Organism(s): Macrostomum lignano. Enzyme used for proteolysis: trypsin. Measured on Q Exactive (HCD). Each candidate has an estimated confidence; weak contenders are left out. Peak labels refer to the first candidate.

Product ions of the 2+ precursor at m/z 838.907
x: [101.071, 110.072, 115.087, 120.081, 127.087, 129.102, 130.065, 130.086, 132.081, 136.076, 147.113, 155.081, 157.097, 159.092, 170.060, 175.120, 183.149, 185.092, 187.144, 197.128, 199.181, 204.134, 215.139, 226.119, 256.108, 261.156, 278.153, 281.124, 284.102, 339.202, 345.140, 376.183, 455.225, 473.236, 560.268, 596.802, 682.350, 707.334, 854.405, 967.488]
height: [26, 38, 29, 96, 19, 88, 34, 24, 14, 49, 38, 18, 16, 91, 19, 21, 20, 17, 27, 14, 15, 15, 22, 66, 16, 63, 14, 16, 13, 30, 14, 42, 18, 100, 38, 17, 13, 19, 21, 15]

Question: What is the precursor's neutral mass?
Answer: 1675.799 Da [(m/z − 1.00728) × 2].

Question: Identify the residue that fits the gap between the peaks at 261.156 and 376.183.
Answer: The distance between the peaks is 115.027, which fits the residue mass of asparagine (N) with deamidation, 115.027.

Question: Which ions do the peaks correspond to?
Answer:
y1 +K	147.113
y2 +G	204.134
y3 +G	261.156
y4 +N(+0.98)	376.183
y5 +P	473.236
y6 +S	560.268
y7 +F	707.334
y8 +F	854.405
y9 +I	967.488
y11++ +PQ	596.802
y1-H2O	129.102
y1-NH3	130.086
int GP-CO	127.087
int GP	155.081
int PS-CO	157.097
int PS	185.092
int PQ	226.119
int PQI	339.202
Q immonium	101.071
F immonium	120.081
W immonium	159.092

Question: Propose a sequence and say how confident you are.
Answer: WGGPSPQIFFSPN(+0.98)GGK (99%)

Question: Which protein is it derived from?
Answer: Tub domain-containing protein (A0A1I8II86), residues 981 to 996; number of other genes with the same peptide: 3.

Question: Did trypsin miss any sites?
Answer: No site was missed.